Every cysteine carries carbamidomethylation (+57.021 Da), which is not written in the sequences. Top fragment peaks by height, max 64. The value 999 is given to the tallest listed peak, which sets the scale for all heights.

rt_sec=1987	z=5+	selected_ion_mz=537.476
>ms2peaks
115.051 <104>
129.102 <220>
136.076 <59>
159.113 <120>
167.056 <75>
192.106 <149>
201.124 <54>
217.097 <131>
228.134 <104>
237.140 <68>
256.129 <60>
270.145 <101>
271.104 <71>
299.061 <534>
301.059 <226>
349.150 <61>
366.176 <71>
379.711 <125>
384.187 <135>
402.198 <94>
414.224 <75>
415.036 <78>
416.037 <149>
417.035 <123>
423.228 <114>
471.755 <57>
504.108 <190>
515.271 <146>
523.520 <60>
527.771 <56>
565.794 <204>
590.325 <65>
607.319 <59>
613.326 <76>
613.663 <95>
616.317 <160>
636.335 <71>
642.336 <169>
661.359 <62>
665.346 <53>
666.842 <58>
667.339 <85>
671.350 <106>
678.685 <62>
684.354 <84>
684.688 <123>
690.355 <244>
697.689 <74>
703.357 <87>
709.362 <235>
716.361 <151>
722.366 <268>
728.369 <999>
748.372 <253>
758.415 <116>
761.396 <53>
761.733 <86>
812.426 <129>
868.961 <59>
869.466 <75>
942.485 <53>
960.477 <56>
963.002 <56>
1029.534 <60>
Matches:
1) GGLSSVGGGSSTIKYTTTSSSSRKSYK (99%)
PTMs: none; Chemical formula: C112H187N33O43; Calculated mass: 2682.3461 Da; Backbone bonds with an ion: 17 of 26; Stretches of unproven order: S20-K27
Fragment ions:
| m/z | ion |
|---|---|
| 115.051 | b2 |
| 129.102 | y1-H2O |
| 136.076 | immonium Y |
| 201.124 | internal LS |
| 228.134 | b3 |
| 384.187 | b5-H2O |
| 402.198 | b5 |
| 471.755 | y8++ |
| 515.271 | y9++ |
| 565.794 | y10++ |
| 613.326 | y16+++ |
| 613.663 | y16+++ iso1 |
| 616.317 | y11++ |
| 642.336 | y17+++ |
| 666.842 | y12++ |
| 667.339 | b15-H2O++ |
| 671.350 | y18+++ |
| 690.355 | y19+++ |
| 709.362 | y20+++ |
| 728.369 | y21+++ |
| 748.372 | y13++ |
| 761.396 | y22+++ |
| 761.733 | y22+++ iso1 |
| 812.426 | y14++ |
| 868.961 | y15++ |
| 869.466 | y15++ iso1 |
| 963.002 | y17++ |
| 1029.534 | y9 |

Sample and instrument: Source species: Homo sapiens. These are HCD spectra.